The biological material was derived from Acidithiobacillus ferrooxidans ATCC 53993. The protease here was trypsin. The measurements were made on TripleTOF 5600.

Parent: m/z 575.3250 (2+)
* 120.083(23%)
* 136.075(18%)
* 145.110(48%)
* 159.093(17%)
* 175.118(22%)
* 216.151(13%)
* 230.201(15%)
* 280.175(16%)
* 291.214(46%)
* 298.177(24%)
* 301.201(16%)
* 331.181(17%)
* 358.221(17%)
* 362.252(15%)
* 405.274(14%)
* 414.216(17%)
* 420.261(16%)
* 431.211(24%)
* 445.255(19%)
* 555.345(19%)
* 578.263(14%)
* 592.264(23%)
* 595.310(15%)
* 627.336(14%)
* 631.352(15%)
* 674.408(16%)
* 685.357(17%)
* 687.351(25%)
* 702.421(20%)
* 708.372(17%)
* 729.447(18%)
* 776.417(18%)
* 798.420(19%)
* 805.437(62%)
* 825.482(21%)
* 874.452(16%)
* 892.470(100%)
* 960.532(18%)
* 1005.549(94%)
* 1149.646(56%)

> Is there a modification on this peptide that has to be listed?
Modified: yes (an iTRAQ 4-plex tag on the N-terminus).

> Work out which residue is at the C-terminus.
R = arginine.

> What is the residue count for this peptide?
Residues: 8.

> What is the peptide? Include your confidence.
[+144.1021]-ISPLFWSR
Reliability: 99%

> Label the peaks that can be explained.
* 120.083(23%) immonium F
* 136.075(18%) n/a
* 145.110(48%) cleaved tag
* 159.093(17%) immonium W
* 175.118(22%) y_1
* 216.151(13%) n/a
* 230.201(15%) a_1
* 280.175(16%) n/a
* 291.214(46%) n/a
* 298.177(24%) SPL internal
* 301.201(16%) n/a
* 331.181(17%) n/a
* 358.221(17%) n/a
* 362.252(15%) n/a
* 405.274(14%) n/a
* 414.216(17%) n/a
* 420.261(16%) n/a
* 431.211(24%) y_3-NH3
* 445.255(19%) n/a
* 555.345(19%) n/a
* 578.263(14%) y_4-NH3
* 592.264(23%) n/a
* 595.310(15%) y_4
* 627.336(14%) n/a
* 631.352(15%) n/a
* 674.408(16%) n/a
* 685.357(17%) n/a
* 687.351(25%) n/a
* 702.421(20%) b_5
* 708.372(17%) y_5
* 729.447(18%) n/a
* 776.417(18%) n/a
* 798.420(19%) n/a
* 805.437(62%) y_6
* 825.482(21%) n/a
* 874.452(16%) y_7-H2O
* 892.470(100%) y_7
* 960.532(18%) n/a
* 1005.549(94%) n/a
* 1149.646(56%) parent

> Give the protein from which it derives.
Cobalamin biosynthesis protein CbiX (DN052_11865, A0A2W1K2S8), residues 67 to 74.